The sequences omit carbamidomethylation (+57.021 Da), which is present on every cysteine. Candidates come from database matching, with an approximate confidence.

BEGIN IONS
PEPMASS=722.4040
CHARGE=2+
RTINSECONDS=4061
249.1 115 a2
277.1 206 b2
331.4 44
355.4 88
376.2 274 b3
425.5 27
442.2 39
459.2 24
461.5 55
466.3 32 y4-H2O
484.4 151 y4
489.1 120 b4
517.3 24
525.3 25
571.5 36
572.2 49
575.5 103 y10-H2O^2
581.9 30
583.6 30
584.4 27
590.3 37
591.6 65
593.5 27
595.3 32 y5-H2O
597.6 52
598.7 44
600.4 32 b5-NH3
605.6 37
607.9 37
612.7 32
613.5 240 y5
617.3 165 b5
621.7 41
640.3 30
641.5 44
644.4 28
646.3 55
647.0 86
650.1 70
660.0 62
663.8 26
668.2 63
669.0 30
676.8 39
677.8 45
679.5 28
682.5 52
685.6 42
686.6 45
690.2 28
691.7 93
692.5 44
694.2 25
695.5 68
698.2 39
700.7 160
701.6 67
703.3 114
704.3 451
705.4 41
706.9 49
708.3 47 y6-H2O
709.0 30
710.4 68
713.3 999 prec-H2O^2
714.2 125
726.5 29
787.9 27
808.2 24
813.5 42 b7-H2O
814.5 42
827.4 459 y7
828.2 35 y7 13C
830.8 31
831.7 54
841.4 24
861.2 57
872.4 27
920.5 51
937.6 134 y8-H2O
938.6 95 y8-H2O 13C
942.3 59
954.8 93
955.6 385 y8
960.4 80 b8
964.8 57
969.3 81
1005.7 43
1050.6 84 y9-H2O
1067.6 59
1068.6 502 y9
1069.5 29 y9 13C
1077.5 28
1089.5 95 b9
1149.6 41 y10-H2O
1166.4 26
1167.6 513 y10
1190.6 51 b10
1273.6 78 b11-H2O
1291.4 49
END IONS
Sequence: LYVIQTLEETTK[+6.0201], very strong, 99%
Elemental formula: C59[13C]6H108N14O22 | Calculated monoisotopic mass: 1442.7964 Da | Precursor error: -2.0 ppm | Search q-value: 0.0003 | Species: Mus musculus

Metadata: Species: Mus musculus. TtT/GF cells SILAC-labelled (light Arg/Lys vs 13C6 Arg/Lys); vehicle (light) mixed with TGFβ or SB431542 (heavy) samples; proteins fractionated into about 24 fractions; LC-MS/MS on LTQ Orbitrap. Sample conditions: strain: TtT/GF; material: cultured cells; silac mix: vehicle (light) and SB431542 TGFβ receptor I inhibitor (heavy); fraction: fraction 4. The proteins underwent trypsin digestion. Data acquired on LTQ Orbitrap. The fragment scans are low resolution (about ±0.5 m/z).